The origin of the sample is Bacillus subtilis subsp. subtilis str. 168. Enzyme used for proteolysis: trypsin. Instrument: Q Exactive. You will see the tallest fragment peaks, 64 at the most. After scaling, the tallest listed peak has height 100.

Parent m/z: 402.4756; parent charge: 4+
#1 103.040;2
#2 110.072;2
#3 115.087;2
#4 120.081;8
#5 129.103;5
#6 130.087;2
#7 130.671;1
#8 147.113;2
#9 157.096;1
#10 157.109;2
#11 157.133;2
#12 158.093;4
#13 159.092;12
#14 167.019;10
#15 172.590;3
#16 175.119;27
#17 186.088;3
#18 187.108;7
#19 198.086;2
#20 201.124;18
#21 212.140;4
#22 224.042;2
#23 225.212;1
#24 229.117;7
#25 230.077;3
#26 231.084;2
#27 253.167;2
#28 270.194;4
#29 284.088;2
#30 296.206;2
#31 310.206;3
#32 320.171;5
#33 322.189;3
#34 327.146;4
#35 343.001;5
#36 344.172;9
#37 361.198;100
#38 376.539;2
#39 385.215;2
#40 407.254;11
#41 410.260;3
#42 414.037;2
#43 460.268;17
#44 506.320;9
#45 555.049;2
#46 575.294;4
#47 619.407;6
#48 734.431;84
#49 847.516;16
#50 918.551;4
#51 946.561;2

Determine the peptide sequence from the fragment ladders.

Precursor neutral mass is 1605.873 Da (m/z 402.4756, charge state 4+).

y ladder (C-terminus first), start = water + proton (19.018):
y1 175.119: +156.101 = R
y2 361.198: +186.079 = W
y3 460.268: +99.070 = V
y4 575.294: +115.026 = D
Between the last y ion and the whole peptide (MH+): 1031.59 = a gap, left open

b-ion series, N-terminus onward, starting at 1.007 (a proton):
b2 270.194: +269.187 = perhaps L/I + R (order unknown)
b3 407.254: +137.060 = H
b4 506.320: +99.066 = V
b5 619.407: +113.087 = L/I
b6 734.431: +115.024 = D
b7 847.516: +113.085 = L/I
b8 918.551: +71.035 = A

Joining the ladders at b 918.551 and y 575.294: 114.04 = N

These steps get as far as [269.187 Da]HVLDLANDVWR, leaving the gaps open. Leu and Ile weigh the same, so both are written L.

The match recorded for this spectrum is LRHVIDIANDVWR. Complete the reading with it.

- LR: calculated 269.185, observed 269.187
Calculated mass 1605.874 Da; observed 1605.873 Da.

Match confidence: 0.99
Ion assignments: 110.07 (imm H); 157.11 (y1-H2O); 158.09 (y1-NH3); 159.09 (imm W); 172.59 (y2-NH3(2+)); 175.12 (y1); 186.09 (int(AN)); 201.12 (int(ID-CO)); 229.12 (int(ID)); 230.08 (int(ND)); 253.17 (b2-NH3); 270.19 (b2); 310.21 (b5(2+)); 344.17 (y2-NH3); 361.20 (y2); 407.25 (b3); 460.27 (y3); 506.32 (b4); 575.29 (y4); 619.41 (b5); 734.43 (b6); 847.52 (b7); 918.55 (b8)